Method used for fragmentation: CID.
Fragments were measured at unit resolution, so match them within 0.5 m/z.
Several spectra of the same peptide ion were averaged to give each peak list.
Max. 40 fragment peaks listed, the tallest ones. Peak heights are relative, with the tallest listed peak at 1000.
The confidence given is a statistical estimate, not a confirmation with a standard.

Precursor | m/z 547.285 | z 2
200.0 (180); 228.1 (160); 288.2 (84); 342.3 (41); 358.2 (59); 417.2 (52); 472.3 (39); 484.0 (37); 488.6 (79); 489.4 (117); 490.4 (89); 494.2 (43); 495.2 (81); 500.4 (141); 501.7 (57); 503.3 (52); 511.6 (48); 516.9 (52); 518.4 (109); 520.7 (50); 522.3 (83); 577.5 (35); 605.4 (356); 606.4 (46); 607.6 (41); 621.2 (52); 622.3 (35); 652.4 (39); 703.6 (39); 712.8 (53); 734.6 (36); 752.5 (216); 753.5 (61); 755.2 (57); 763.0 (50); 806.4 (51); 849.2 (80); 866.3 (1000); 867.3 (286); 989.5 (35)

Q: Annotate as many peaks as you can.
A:
ion	m/z
a(2)	200.0
b(2)	228.1
y(2)	288.2
b(3)	342.3
y(3)	417.2
b(4)-NH3	472.3
b(4)	489.4
y(4)-H2O	500.4
y(4)	518.4
y(5)	605.4
y(5) 13C	606.4
y(6)	752.5
y(6) 13C	753.5
b(7)	806.4
y(7)	866.3
y(7) 13C	867.3

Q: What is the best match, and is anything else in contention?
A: NINFSTELR - secure

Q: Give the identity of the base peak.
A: The ion at m/z 866.3 is y(7), corresponding to the last 7 residues (NFSTELR), charge 1+.

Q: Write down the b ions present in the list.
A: b2, b3, b4 and b7.